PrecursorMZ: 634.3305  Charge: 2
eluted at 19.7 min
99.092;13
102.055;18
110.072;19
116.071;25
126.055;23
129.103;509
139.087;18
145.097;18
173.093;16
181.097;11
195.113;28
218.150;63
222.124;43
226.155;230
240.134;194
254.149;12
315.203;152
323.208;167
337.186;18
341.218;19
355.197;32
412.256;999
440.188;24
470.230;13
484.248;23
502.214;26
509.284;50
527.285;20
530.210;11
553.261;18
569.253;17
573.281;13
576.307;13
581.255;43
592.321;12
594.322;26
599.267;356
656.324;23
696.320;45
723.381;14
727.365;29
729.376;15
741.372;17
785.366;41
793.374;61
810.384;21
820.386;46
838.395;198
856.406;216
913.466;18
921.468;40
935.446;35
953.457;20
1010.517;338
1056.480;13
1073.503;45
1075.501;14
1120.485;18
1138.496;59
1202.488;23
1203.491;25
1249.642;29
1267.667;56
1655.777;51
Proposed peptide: EKPKEEDPPKA [0.99]
Formula: C55H90N14O20 | Matched intensity: 68% | Bond coverage: 8 of 10 | Taxon: Homo sapiens | Stretches of unproven order: E1-K2, K10-A11
Interpreted peaks: a1 102.055, internal PP 195.113, y2 218.150, internal KP 226.155, b2-H2O 240.134, y3 315.203, internal PPK 323.208, b3-H2O 337.186, b3 355.197, y4 412.256, internal KEED 502.214, y5 527.285, b5-H2O 594.322, internal PKEED 599.267, y6 656.324, internal PKEEDP 696.320, b6 741.372, y7 785.366, b7-H2O 838.395, b7 856.406, y8 913.466, b8-H2O 935.446, b8 953.457, y9 1010.517

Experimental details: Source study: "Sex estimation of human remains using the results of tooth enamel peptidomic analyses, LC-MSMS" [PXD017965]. Biological source: Homo sapiens. Sample details: material: tooth enamel (archaeological remains). The peptides under study were measured in the absence of a protease digestion step. Recorded on Q Exactive.